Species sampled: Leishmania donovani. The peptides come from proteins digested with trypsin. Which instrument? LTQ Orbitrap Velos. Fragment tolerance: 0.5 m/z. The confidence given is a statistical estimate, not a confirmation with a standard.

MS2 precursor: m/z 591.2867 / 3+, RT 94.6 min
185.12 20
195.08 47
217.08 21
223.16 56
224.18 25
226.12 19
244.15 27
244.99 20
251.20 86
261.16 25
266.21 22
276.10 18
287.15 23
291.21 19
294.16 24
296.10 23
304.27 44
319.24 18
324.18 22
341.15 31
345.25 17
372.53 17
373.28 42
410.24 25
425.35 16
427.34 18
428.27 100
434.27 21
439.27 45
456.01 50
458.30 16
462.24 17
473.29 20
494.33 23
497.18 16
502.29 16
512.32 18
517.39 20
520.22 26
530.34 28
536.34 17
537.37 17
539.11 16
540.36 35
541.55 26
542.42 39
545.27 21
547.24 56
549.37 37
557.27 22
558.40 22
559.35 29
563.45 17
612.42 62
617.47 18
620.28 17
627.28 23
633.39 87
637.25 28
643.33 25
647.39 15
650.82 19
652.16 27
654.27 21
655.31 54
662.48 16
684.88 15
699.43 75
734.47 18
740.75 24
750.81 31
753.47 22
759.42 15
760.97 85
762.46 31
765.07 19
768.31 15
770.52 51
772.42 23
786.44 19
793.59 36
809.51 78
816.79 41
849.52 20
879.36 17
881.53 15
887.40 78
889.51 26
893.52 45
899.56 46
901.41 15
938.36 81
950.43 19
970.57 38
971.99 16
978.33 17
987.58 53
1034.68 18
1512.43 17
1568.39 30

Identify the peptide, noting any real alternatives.
WGNDESLAEASALHGSK
Reliability: almost certain, 99%

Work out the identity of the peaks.
  428.27 y4
  760.97 b15-H2O 2+
  699.43 y7
  612.42 y6
  770.52 y8
  899.56 y9
  542.42 y11 2+
  970.57 y10
  793.59 y16 2+
  341.15 b3-NH3
  244.15 b2
  410.24 y4-H2O
  753.47 y8-NH3
  434.27 y13 3+
  473.29 b4
  226.12 b2-H2O
  765.07 y15 2+
  291.21 y3
  881.53 y9-H2O

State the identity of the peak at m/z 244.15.
The peak at m/z 244.15 comes from b2, that is, the first 2 residues (WG), charge 1+.

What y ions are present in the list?
y3, y4, y6, y7, y8, y9, y10, y11, y13, y15 and y16.

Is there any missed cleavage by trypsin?
None were missed.